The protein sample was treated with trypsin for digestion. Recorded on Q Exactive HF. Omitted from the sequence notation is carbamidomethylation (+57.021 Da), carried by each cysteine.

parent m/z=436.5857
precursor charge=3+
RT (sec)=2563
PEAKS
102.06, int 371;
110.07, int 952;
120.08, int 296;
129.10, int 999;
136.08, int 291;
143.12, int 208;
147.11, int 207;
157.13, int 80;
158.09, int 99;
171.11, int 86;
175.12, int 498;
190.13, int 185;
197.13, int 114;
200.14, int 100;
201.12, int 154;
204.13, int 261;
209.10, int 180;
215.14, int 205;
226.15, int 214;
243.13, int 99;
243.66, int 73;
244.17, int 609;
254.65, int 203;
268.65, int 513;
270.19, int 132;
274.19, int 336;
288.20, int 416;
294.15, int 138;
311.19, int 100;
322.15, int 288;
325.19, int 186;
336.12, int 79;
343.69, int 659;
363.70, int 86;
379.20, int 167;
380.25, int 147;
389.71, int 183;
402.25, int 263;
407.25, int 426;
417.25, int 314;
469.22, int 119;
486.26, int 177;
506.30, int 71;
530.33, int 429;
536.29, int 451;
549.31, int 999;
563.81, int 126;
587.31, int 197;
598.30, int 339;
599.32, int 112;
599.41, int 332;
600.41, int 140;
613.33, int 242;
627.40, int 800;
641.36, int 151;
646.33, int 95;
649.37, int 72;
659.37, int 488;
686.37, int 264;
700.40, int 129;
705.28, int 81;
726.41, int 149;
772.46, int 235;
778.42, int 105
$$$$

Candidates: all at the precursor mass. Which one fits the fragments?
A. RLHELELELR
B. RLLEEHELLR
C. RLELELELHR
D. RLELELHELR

A - RLHELELELR. b and y ions with a match: 15 for A, 7 for B, 3 for C and 5 for D.

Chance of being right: 0.99
Identified fragments: 175.12 y1 +R; 288.20 y2 +L; 417.25 y3 +E; 530.33 y4 +L; 659.37 y5 +E; 772.46 y6 +L; 270.19 b2 +RL; 407.25 b3 +H; 204.13 b3++; 536.29 b4 +E; 268.65 b4++; 649.37 b5 +L; 325.19 b5++; 778.42 b6 +E; 389.71 b6++; 158.09 y1-NH3; 641.36 y5-H2O; 102.06 imm E; 110.07 imm H